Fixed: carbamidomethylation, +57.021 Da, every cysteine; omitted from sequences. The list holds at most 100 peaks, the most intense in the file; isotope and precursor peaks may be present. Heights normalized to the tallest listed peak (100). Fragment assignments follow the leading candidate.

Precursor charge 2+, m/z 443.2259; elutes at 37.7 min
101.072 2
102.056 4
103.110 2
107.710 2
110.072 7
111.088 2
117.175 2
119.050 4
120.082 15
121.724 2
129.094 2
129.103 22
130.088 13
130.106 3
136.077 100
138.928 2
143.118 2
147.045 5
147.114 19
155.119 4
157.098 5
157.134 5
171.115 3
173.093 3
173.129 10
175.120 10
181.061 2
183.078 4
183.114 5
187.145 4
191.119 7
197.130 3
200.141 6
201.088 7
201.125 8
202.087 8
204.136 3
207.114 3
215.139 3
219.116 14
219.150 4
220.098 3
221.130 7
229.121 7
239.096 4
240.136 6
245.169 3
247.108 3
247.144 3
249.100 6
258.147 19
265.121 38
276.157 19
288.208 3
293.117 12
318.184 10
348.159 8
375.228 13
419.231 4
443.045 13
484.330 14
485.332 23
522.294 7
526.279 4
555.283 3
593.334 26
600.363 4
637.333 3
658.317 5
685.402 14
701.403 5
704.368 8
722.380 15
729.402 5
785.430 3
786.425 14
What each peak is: 147.114 y_1 +K, 276.157 y_2 +E, 375.228 y_3 +V, 522.294 y_4 +F, 593.334 y_5 +A, 722.380 y_6 +E, 293.117 b_2 +YE, 129.103 y_1-H2O, 130.088 y_1-NH3, 258.147 y_2-H2O, 704.368 y_6-H2O, 265.121 a_2, 173.093 int(EA-CO), 183.078 int(EA-H2O), 191.119 int(AF-CO), 201.088 int(EA), 201.125 int(VE-CO), 219.116 int(AF), 219.150 int(FV-CO), 229.121 int(VE), 247.144 int(FV), 318.184 int(AFV), 348.159 int(EAF), 102.056 Imm-E, 120.082 Imm-F, 136.077 Imm-Y, 130.106 y_1-H2O isotope
Peptide: YEAFVEK, confident, 99%
Mods: none; Elemental formula: C42H60N8O13; Calculated mass: 884.4280 Da; Error: +10.4 ppm; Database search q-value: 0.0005; Neutral mass: 884.437 Da; Order not shown by the fragments: none

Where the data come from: The proteins underwent trypsin digestion. MS/MS on Orbitrap Fusion Lumos, fragmentation by HCD.